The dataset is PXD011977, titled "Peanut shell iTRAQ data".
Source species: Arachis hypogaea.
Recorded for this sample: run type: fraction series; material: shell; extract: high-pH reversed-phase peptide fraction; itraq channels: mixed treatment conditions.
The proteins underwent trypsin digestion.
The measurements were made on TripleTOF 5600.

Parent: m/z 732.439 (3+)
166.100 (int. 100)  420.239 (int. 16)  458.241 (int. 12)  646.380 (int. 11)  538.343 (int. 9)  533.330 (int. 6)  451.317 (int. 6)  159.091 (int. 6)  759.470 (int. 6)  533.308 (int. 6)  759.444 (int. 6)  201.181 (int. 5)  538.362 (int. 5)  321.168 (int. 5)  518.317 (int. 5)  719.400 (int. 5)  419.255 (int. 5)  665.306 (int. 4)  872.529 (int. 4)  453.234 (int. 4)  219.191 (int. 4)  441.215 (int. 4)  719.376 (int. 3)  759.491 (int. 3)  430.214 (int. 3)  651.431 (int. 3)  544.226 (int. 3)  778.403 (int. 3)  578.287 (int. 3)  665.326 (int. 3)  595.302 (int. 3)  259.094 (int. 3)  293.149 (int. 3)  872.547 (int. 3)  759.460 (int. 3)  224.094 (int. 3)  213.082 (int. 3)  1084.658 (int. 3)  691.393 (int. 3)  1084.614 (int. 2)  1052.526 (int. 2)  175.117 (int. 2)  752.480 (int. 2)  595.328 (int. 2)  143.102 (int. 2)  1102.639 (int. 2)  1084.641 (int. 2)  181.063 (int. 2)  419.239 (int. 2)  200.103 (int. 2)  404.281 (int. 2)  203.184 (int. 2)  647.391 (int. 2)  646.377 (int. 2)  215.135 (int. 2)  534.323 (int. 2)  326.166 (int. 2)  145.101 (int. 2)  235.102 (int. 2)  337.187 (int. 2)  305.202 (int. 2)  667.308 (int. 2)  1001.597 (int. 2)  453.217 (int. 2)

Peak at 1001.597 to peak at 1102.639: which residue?
gap=101.042; residue=threonine (T); residue mass=101.048

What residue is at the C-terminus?
That is lysine (K).

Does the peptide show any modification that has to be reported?
Yes. Modification list: an iTRAQ 8-plex tag on the N-terminus and an iTRAQ 8-plex tag on K14.

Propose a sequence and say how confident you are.
[iTRAQ8plex]-NVQLLETLLDTLSK[iTRAQ8plex]
Match probability: 99%

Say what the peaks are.
451.317 -> y1+ | 538.343 -> y2+ | 651.431 -> y3+ | 752.480 -> y4+ | 419.255 -> b1+ | 518.317 -> b2+ | 646.380 -> b3+ | 759.470 -> b4+ | 872.547 -> b5+ | 1001.597 -> b6+ | 1102.639 -> b7+

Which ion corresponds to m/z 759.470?
The signal at m/z 759.470 is annotated b4+: the first 4 residues (NVQL), charge 1+.

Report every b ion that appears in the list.
b1, b2, b3, b4, b5, b6 and b7.